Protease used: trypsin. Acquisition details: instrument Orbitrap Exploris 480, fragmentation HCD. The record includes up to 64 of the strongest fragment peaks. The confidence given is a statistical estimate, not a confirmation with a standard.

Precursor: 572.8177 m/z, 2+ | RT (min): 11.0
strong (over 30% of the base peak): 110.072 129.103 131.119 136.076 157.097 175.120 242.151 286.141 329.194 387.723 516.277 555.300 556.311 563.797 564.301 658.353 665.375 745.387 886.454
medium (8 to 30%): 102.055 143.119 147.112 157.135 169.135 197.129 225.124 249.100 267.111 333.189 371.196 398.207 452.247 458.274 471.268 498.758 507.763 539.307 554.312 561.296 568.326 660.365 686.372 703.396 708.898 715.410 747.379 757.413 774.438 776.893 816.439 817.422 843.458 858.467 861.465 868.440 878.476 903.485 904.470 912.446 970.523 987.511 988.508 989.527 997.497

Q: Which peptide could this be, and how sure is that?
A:
1) LQEAFARPGR (confidence 0.99)

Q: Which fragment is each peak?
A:
175.120  y1 +R
329.194  y3 +PG
703.396  y6 +FAR
774.438  y7 +A
387.723  y7^2
903.485  y8 +E
452.247  y8^2
516.277  y9^2 +Q
242.151  b2 +LQ
371.196  b3 +E
816.439  b7
970.523  b9 +PG
539.307  y5-NH3
686.372  y6-NH3
757.413  y7-NH3
886.454  y8-NH3
507.763  y9-NH3^2
225.124  b2-NH3
564.301  precursor-NH3^2
102.055  imm E